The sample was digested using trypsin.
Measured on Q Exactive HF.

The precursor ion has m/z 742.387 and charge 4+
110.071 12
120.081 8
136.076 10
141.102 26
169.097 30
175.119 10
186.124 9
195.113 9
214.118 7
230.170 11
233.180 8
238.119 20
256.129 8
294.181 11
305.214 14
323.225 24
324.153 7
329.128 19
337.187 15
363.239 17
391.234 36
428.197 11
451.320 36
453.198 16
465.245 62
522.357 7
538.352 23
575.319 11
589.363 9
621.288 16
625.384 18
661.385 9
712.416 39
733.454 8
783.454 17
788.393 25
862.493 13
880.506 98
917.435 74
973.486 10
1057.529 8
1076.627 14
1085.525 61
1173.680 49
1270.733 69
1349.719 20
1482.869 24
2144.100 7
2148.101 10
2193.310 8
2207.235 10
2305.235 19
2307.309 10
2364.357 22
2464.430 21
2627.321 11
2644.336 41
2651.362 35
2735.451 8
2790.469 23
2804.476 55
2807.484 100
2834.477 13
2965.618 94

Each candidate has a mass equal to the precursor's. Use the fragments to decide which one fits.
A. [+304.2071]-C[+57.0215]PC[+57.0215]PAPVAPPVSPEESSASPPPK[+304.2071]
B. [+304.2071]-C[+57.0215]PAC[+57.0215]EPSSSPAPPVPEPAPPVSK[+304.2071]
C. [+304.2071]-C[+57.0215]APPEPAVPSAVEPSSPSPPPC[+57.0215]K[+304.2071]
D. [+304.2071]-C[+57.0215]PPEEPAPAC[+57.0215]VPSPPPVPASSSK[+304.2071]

[+304.2071]-C[+57.0215]PPEEPAPAC[+57.0215]VPSPPPVPASSSK[+304.2071], labeled D.

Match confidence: 99%
Marked peaks:
m/z 238.119: int PAS-H2O
m/z 256.129: int PAS
m/z 294.181: int PPV
m/z 305.214: intact tag
m/z 324.153: int PPE
m/z 329.128: int PAC[+57.0215]
m/z 337.187: int PAPA
m/z 391.234: int PPPV
m/z 428.197: int PAC[+57.0215]V
m/z 451.320: y1
m/z 453.198: int PPEE
m/z 465.245: b1
m/z 538.352: y2
m/z 575.319: int PSPPPV
m/z 621.288: int PPEEPA
m/z 625.384: y3
m/z 712.416: y4
m/z 783.454: y5
m/z 788.393: b4
m/z 862.493: y6-H2O
m/z 880.506: y6
m/z 917.435: b5
m/z 1057.529: a7
m/z 1076.627: y8
m/z 1085.525: b7
m/z 1173.680: y9
m/z 1270.733: y10